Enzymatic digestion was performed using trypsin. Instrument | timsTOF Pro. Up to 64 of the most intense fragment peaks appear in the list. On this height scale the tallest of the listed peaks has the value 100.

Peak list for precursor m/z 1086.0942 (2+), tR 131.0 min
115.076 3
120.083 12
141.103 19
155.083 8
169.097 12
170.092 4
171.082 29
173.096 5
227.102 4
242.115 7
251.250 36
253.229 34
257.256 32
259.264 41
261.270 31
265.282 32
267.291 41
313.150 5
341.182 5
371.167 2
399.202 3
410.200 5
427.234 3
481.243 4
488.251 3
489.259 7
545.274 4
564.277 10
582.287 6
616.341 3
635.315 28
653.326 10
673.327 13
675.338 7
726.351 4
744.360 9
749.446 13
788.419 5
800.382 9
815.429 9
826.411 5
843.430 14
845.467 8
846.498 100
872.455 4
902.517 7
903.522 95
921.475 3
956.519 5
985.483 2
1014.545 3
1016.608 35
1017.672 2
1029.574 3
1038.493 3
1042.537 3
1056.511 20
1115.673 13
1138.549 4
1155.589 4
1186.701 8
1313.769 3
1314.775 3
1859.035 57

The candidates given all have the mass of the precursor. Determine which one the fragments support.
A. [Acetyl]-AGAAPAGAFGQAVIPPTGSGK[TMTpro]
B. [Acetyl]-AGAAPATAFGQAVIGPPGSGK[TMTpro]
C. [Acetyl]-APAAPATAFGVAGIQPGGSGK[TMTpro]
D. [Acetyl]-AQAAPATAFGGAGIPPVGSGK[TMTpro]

Selected: B, [Acetyl]-AGAAPATAFGQAVIGPPGSGK[TMTpro]. Matched b and y fragment ions: 6 for A, 19 for B, 1 for C and 10 for D.

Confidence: 0.99
Fragment matches: 846.498 [y6]; 903.522 [y7]; 1859.035 [y17]; 1016.608 [y8]; 635.315 [b8-18]; 1056.511 [b12]; 141.103 [internal-AP-28]; 749.446 [y5]; 1115.673 [y9]; 120.083 [imm. F]; 169.097 [internal-AP]; 653.326 [b8]; 564.277 [b7-18]; 800.382 [b9]; 155.083 [internal-GP]; 1186.701 [y10]; 242.115 [b3]; 582.287 [b7]; 313.150 [b4]; 956.519 [y18-18^2]; 341.182 [internal-APAT]; 410.200 [b5]; 1138.549 [b13-17]; 481.243 [b6]; 1155.589 [b13]; 545.274 [internal-PATAFG]; 488.251 [internal-PATAF]; 1038.493 [b12-18]; 1029.574 [y20^2]; 1314.775 [y11]; 985.483 [b11]